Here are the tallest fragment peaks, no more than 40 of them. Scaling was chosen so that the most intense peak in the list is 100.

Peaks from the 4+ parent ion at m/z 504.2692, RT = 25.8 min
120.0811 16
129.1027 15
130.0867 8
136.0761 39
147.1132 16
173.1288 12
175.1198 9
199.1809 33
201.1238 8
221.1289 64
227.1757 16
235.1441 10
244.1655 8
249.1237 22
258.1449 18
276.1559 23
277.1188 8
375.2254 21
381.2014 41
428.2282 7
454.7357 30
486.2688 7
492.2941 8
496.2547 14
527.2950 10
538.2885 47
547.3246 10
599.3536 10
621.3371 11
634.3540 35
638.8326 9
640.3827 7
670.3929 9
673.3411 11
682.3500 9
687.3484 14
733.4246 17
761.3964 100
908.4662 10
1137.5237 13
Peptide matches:
1) IITVEKHPDAD[Carbamidomethyl]SLYVEK 10%
2) IITVEKHPD[Carbamidomethyl]ADSLYVEK 10%
3) IITVEKH[Carbamidomethyl]PDADSLYVEK 10%
4) IITVE[Carbamidomethyl]KHPDADSLYVEK 5%
Same sequence; the site is what is uncertain.
Explained peaks (top candidate):
120.0811 16 n/a
129.1027 15 y1-H2O
130.0867 8 y1-NH3
136.0761 39 imm(Y)
147.1132 16 y1
173.1288 12 n/a
175.1198 9 n/a
199.1809 33 a2
201.1238 8 n/a
221.1289 64 n/a
227.1757 16 b2
235.1441 10 n/a
244.1655 8 n/a
249.1237 22 n/a
258.1449 18 y2-H2O
276.1559 23 y2
277.1188 8 n/a
375.2254 21 y3
381.2014 41 n/a
428.2282 7 n/a
454.7357 30 n/a
486.2688 7 n/a
492.2941 8 n/a
496.2547 14 n/a
527.2950 10 n/a
538.2885 47 y4
547.3246 10 n/a
599.3536 10 n/a
621.3371 11 n/a
634.3540 35 n/a
638.8326 9 b11²⁺
640.3827 7 n/a
670.3929 9 n/a
673.3411 11 b12-H2O²⁺
682.3500 9 b12²⁺
687.3484 14 n/a
733.4246 17 n/a
761.3964 100 n/a
908.4662 10 n/a
1137.5237 13 n/a

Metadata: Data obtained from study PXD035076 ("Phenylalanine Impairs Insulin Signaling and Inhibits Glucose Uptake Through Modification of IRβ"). The sample comes from Homo sapiens. FLAG-tagged insulin receptor expressed in HepG2 cells, anti-FLAG magnetic bead pulldown, on-bead trypsin digestion; data-dependent LC-MS/MS on Orbitrap Fusion Lumos with HCD, compared against synthetic standard peptides. The protease used was trypsin. Tandem mass spectra were obtained on Orbitrap Fusion Lumos by means of HCD fragmentation.